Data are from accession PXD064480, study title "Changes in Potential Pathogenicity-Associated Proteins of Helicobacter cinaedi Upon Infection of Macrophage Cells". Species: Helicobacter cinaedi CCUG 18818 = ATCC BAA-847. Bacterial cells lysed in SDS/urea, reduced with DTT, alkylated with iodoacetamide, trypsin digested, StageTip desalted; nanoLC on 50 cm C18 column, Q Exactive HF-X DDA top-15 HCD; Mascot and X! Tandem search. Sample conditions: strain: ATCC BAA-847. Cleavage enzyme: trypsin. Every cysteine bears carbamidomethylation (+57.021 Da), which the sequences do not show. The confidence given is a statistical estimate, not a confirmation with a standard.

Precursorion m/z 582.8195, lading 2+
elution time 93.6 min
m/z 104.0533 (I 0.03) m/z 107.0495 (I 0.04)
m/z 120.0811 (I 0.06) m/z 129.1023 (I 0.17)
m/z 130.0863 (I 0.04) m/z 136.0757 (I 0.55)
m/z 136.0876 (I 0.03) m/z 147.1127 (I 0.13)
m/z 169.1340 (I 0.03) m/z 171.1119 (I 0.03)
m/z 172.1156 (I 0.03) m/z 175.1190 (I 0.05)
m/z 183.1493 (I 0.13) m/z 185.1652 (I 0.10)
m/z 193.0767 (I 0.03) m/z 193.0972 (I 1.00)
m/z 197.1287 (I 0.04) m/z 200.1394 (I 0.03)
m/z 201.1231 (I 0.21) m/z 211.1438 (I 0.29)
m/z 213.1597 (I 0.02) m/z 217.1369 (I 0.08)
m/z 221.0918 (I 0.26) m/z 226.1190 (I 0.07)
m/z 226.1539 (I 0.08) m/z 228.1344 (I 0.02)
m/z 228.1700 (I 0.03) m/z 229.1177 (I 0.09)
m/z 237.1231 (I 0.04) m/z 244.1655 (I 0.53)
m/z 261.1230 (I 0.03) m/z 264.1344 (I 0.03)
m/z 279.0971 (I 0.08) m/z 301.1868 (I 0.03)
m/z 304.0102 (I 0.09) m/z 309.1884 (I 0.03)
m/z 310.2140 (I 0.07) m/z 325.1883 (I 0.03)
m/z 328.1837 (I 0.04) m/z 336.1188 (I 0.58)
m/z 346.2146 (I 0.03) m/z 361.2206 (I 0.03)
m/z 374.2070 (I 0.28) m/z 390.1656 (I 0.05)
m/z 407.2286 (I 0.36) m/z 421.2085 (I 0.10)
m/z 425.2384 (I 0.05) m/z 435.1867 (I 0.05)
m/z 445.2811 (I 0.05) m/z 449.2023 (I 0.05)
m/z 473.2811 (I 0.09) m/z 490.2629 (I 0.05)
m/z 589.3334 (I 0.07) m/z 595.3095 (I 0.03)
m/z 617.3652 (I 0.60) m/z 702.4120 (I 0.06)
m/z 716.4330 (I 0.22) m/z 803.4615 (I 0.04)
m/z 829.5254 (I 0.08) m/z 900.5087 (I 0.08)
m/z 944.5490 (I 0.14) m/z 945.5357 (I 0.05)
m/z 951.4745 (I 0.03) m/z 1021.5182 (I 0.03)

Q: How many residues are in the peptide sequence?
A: Peptide length = 10 residues.

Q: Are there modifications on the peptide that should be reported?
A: No, none.

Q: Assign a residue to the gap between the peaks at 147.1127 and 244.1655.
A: Taking the difference yields 97.0528, in agreement with proline (P), residue mass 97.0528.

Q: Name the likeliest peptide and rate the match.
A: GYDIVPIYPK
Confidence in the match: secure
Could also be: nothing close

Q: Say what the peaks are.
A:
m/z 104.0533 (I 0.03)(unassigned) m/z 107.0495 (I 0.04)(unassigned)
m/z 120.0811 (I 0.06)(unassigned) m/z 129.1023 (I 0.17)(y1-H2O)
m/z 130.0863 (I 0.04)(y1-NH3) m/z 136.0757 (I 0.55)(immonium Y)
m/z 136.0876 (I 0.03)(unassigned) m/z 147.1127 (I 0.13)(y1)
m/z 169.1340 (I 0.03)(int. VP-CO) m/z 171.1119 (I 0.03)(unassigned)
m/z 172.1156 (I 0.03)(unassigned) m/z 175.1190 (I 0.05)(unassigned)
m/z 183.1493 (I 0.13)(int. PI-CO) m/z 185.1652 (I 0.10)(int. IV-CO)
m/z 193.0767 (I 0.03)(unassigned) m/z 193.0972 (I 1.00)(a2)
m/z 197.1287 (I 0.04)(int. VP) m/z 200.1394 (I 0.03)(unassigned)
m/z 201.1231 (I 0.21)(int. DI-CO) m/z 211.1438 (I 0.29)(int. PI)
m/z 213.1597 (I 0.02)(int. IV) m/z 217.1369 (I 0.08)(unassigned)
m/z 221.0918 (I 0.26)(b2) m/z 226.1190 (I 0.07)(unassigned)
m/z 226.1539 (I 0.08)(y2-H2O) m/z 228.1344 (I 0.02)(unassigned)
m/z 228.1700 (I 0.03)(unassigned) m/z 229.1177 (I 0.09)(int. DI)
m/z 237.1231 (I 0.04)(unassigned) m/z 244.1655 (I 0.53)(y2)
m/z 261.1230 (I 0.03)(int. YP) m/z 264.1344 (I 0.03)(unassigned)
m/z 279.0971 (I 0.08)(int. YD) m/z 301.1868 (I 0.03)(unassigned)
m/z 304.0102 (I 0.09)(unassigned) m/z 309.1884 (I 0.03)(y5^2+)
m/z 310.2140 (I 0.07)(int. IVP) m/z 325.1883 (I 0.03)(unassigned)
m/z 328.1837 (I 0.04)(int. DIV) m/z 336.1188 (I 0.58)(b3)
m/z 346.2146 (I 0.03)(unassigned) m/z 361.2206 (I 0.03)(unassigned)
m/z 374.2070 (I 0.28)(int. PIY) m/z 390.1656 (I 0.05)(unassigned)
m/z 407.2286 (I 0.36)(y3) m/z 421.2085 (I 0.10)(a4)
m/z 425.2384 (I 0.05)(int. DIVP) m/z 435.1867 (I 0.05)(unassigned)
m/z 445.2811 (I 0.05)(unassigned) m/z 449.2023 (I 0.05)(b4)
m/z 473.2811 (I 0.09)(unassigned) m/z 490.2629 (I 0.05)(unassigned)
m/z 589.3334 (I 0.07)(unassigned) m/z 595.3095 (I 0.03)(unassigned)
m/z 617.3652 (I 0.60)(y5) m/z 702.4120 (I 0.06)(unassigned)
m/z 716.4330 (I 0.22)(y6) m/z 803.4615 (I 0.04)(unassigned)
m/z 829.5254 (I 0.08)(y7) m/z 900.5087 (I 0.08)(unassigned)
m/z 944.5490 (I 0.14)(y8) m/z 945.5357 (I 0.05)(unassigned)
m/z 951.4745 (I 0.03)(unassigned) m/z 1021.5182 (I 0.03)(unassigned)

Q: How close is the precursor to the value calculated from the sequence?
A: Theory gives m/z 582.8186; the error is then +1.5 ppm.

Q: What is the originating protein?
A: CoA binding domain protein (HCBAA847_0463, A0AAI8QGG0), residues 42 to 51.

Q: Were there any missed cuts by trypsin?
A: Zero missed sites.

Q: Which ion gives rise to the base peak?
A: Ion a2 is the peak at m/z 193.0972: the first 2 residues (GY), charge 1+, minus CO.